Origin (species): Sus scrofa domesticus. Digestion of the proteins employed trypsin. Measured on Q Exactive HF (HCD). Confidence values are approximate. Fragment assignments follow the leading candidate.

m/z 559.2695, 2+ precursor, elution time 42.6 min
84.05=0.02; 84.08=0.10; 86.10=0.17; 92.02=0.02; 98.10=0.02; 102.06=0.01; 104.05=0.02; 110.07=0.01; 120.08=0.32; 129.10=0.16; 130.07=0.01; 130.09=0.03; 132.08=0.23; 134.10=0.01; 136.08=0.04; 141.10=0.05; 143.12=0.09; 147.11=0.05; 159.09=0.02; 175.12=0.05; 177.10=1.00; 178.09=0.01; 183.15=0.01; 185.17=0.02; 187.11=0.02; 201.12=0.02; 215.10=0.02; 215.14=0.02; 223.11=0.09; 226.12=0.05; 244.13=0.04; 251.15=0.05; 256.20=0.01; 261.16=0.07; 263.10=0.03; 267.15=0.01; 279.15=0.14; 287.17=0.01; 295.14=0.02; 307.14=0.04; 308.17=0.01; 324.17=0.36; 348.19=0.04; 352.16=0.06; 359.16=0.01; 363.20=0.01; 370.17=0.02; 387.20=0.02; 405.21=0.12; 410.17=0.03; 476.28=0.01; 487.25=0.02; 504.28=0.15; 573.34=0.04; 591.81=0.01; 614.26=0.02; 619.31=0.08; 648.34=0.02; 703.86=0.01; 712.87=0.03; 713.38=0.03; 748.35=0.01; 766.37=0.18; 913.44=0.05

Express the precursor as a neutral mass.
It comes to 1116.524 Da, via (m/z − 1.00728) × 2.

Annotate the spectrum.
{"y1": 147.11, "y2": 261.16, "y3": 348.19, "y4": 405.21, "y5": 504.28, "y6": 619.31, "y7": 766.37, "y8": 913.44, "b2": 352.16, "b4": 614.26, "y1-H2O": 129.10, "y1-NH3": 130.09, "y2-NH3": 244.13, "y4-H2O": 387.20, "y5-NH3": 487.25, "a1": 177.10, "a2": 324.17, "DV-CO internal": 187.11, "DV internal": 215.10, "FD internal": 263.10, "FF-CO internal": 267.15, "FF internal": 295.14, "DVGS internal": 359.16, "FFD internal": 410.17, "immonium K-NH3": 84.08, "immonium F": 120.08}

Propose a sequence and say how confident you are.
(cam)-FFFDVGSNK (confidence 90%)